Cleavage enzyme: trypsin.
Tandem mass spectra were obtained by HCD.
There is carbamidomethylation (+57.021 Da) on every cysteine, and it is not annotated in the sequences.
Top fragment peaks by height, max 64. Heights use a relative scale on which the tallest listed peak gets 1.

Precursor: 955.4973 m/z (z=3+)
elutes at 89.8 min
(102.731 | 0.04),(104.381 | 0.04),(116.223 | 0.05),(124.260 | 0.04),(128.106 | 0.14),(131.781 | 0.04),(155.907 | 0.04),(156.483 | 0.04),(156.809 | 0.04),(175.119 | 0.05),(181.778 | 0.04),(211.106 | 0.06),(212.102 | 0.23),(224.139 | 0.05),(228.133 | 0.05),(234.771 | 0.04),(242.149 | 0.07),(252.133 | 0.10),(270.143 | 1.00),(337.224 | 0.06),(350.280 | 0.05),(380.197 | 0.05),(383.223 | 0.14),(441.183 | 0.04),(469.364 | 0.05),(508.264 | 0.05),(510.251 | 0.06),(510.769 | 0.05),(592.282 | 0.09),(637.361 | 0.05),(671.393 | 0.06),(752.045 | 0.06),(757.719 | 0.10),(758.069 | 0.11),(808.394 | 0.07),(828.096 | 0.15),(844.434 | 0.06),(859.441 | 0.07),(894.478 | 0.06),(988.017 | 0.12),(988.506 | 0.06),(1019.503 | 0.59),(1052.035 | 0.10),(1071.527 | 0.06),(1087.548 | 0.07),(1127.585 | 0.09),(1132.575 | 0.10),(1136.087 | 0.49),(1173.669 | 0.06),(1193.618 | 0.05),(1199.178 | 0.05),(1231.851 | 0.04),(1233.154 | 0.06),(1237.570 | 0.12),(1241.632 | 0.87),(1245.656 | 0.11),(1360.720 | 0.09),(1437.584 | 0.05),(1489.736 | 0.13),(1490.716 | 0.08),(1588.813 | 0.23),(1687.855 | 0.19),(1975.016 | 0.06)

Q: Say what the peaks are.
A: b2 270.143, y22++ 1241.632, y8 1019.503, y20++ 1136.087, y13 1588.813, internal-PN 212.102, y14 1687.855, y22+++ 828.096, b3 383.223, a1 128.106, y12 1489.736, y17++ 988.017, y10 1245.656, b2-H2O 252.133, y18++ 1052.035, y9 1132.575, y11 1360.720, y20-NH3++ 1127.585, y6 808.394, a2 242.149, y19++ 1087.548, y17 1975.016, y14++ 844.434, y8++ 510.251, internal-NI 228.133, y1 175.119

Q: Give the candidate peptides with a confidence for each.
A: [Acetyl]-LNIPNPAQTSVVVEDLLPNHSYVFR
Confidence: confident
Also possible: -